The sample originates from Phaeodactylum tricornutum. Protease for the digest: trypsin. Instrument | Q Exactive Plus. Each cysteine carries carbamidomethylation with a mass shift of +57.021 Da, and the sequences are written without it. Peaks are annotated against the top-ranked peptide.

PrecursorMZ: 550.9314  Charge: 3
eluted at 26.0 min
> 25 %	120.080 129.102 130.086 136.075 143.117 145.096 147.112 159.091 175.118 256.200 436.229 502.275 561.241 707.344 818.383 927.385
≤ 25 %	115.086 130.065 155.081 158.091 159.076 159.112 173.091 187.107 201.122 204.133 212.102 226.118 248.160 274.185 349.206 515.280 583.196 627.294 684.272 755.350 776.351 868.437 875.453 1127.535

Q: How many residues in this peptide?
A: 14 amino acid residues.

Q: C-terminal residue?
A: The residue is lysine (K).

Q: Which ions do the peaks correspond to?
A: y1-H2O 129.102, Y immonium 136.075, y1 147.112, y1-NH3 130.086, b6 684.272, y5 627.294, y3 349.206, a2 159.112, b2 187.107, y6 755.350, y13++ 776.351, y7 868.437, y9 1127.535, y2 248.160

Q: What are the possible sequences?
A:
* VSAEHCVLQYDTTK: 0.99

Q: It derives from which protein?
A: DAGKc domain-containing protein (PHATRDRAFT_44806, B7FVQ2), residues 75 to 88.

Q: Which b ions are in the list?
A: b2 and b6.

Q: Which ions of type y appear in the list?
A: y1, y2, y3, y5, y6, y7, y9 and y13.

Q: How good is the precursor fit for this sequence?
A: Error +0.3 ppm vs. calculated m/z 550.9313.